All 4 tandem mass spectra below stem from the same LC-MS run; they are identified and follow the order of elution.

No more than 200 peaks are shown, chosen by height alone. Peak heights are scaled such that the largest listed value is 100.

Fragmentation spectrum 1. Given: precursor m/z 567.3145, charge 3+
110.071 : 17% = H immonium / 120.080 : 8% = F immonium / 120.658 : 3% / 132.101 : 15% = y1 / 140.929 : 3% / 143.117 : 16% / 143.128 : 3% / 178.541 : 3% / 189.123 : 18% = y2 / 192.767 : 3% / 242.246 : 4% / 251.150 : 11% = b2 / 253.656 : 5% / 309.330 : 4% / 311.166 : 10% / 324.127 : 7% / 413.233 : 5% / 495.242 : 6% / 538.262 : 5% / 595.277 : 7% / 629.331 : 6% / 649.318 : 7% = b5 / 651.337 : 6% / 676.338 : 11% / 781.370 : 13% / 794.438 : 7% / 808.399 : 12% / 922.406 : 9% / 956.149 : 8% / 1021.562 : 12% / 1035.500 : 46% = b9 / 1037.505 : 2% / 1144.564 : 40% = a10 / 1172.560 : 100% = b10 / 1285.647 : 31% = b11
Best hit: LHHNFVGTEHILLGL
Estimated confidence: high

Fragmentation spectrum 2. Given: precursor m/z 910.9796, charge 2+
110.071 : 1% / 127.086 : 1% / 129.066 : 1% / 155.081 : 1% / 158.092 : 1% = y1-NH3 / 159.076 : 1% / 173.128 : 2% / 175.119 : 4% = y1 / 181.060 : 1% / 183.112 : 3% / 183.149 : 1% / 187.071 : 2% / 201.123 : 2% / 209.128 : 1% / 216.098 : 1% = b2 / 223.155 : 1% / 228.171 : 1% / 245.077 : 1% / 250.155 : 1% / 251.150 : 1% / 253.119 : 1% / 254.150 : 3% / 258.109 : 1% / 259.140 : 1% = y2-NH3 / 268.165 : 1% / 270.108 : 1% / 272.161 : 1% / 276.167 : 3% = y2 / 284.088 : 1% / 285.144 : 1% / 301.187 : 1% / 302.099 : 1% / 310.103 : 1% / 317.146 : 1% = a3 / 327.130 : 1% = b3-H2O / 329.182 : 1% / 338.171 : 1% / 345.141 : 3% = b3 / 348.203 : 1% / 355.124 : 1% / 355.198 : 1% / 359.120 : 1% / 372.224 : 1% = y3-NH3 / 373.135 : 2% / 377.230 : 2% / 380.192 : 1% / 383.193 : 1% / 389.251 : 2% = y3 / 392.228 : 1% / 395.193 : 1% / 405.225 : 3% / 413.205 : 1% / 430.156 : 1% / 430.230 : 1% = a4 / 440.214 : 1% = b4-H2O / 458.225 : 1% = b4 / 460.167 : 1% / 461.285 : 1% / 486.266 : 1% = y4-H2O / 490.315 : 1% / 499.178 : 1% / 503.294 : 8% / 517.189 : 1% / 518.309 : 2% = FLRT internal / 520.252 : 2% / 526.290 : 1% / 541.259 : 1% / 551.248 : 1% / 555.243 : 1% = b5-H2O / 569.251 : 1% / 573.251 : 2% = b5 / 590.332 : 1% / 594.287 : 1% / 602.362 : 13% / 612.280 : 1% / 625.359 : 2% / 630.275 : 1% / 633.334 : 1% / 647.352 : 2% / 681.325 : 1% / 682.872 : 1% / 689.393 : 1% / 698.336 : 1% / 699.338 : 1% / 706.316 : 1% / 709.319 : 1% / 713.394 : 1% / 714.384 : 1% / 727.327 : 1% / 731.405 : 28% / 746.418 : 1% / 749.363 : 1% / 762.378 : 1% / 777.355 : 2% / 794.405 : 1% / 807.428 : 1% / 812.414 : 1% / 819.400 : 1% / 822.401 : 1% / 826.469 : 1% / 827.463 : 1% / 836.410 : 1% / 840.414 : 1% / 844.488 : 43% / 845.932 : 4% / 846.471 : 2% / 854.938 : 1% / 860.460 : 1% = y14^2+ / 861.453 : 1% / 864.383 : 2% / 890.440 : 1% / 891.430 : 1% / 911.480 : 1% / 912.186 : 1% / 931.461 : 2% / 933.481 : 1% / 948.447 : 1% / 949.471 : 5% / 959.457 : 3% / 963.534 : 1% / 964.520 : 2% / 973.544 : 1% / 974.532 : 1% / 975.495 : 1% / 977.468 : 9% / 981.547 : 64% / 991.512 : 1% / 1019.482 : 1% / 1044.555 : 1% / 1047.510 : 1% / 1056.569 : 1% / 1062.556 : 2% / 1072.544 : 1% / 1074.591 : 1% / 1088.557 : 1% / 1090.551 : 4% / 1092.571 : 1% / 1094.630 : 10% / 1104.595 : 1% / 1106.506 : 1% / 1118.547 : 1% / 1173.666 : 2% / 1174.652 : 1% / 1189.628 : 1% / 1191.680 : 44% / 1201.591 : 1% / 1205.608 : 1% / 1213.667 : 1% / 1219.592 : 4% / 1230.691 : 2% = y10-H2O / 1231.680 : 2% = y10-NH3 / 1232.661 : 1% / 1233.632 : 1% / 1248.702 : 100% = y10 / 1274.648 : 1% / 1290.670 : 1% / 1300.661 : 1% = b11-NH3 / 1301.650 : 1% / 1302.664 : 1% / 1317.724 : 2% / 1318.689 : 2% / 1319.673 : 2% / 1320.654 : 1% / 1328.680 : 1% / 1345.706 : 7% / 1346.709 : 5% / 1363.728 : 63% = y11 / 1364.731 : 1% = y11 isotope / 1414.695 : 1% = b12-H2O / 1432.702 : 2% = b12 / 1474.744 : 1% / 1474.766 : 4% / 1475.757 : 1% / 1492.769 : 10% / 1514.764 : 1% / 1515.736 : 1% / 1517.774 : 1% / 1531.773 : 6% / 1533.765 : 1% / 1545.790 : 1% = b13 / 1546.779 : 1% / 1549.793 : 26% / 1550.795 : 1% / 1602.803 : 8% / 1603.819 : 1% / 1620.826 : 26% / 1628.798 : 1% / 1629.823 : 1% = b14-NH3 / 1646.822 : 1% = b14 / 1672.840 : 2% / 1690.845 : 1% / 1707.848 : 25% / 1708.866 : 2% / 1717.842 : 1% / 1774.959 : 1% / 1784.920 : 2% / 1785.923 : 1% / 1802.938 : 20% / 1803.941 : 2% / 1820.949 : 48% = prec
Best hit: TNEIDLFLRTNDITR
Estimated confidence: fairly high

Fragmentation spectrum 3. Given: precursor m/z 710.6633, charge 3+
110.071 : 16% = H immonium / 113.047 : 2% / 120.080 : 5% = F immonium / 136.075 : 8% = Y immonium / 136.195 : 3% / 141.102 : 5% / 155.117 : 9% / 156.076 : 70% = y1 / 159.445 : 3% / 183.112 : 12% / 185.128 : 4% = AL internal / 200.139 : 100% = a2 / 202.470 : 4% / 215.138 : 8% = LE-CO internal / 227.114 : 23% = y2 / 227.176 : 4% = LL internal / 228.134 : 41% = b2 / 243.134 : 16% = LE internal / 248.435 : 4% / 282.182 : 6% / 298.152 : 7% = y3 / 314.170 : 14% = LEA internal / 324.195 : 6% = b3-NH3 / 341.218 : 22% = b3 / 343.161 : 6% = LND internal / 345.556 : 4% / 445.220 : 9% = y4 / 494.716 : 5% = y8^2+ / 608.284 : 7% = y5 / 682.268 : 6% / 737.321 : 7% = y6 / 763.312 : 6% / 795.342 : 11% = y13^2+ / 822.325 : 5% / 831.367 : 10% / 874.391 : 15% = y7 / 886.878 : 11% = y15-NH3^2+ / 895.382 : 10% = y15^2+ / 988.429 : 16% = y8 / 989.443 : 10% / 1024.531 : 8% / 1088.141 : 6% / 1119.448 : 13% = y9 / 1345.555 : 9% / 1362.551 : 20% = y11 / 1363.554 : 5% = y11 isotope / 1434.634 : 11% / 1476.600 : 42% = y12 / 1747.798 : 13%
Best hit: NLLEALNDQMNHEYFAAH
Estimated confidence: high

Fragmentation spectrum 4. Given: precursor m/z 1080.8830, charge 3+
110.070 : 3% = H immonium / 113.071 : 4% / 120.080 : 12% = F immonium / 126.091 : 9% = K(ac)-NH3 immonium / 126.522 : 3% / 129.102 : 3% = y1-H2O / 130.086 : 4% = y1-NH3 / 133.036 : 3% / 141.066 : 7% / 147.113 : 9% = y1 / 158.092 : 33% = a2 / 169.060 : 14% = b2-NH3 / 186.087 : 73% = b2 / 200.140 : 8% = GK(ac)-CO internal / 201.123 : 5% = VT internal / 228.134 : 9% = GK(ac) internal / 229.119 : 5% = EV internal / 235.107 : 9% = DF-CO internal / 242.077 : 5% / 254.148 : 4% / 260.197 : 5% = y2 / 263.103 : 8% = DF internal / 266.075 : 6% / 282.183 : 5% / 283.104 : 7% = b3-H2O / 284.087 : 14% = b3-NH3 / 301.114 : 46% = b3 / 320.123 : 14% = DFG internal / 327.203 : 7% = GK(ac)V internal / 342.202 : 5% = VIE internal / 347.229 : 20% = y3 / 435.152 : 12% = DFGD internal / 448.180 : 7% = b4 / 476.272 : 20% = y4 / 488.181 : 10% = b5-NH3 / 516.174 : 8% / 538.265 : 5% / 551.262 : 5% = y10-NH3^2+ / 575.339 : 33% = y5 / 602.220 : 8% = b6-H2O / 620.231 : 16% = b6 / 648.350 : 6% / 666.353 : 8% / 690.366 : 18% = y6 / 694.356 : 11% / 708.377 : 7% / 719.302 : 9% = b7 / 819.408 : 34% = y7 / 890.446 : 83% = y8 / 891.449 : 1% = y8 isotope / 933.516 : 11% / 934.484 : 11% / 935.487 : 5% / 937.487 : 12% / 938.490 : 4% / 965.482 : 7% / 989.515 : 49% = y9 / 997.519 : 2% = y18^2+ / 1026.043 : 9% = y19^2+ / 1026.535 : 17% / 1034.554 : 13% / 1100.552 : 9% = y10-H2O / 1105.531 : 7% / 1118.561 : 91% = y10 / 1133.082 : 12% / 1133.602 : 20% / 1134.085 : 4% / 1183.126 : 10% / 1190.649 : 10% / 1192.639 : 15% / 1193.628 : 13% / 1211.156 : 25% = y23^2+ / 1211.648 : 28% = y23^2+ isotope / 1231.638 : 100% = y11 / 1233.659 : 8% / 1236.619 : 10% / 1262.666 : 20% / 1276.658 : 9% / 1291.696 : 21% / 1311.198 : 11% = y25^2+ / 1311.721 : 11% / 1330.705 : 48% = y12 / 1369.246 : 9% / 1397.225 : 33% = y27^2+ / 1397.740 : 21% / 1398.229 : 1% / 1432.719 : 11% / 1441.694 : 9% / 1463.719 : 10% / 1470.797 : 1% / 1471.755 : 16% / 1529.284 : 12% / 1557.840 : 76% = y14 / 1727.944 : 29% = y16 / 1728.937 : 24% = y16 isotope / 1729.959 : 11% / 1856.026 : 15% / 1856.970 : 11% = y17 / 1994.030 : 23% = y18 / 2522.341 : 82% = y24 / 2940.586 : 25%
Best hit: NADFGDVTGVTLGHEGIGK(ac)VIEVAEDVESLK
Estimated confidence: fairly high

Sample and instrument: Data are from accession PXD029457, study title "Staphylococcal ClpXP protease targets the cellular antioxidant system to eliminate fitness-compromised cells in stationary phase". Source species: Staphylococcus aureus. Digested with trypsin. The experiment used Orbitrap Fusion Lumos as its mass spectrometer.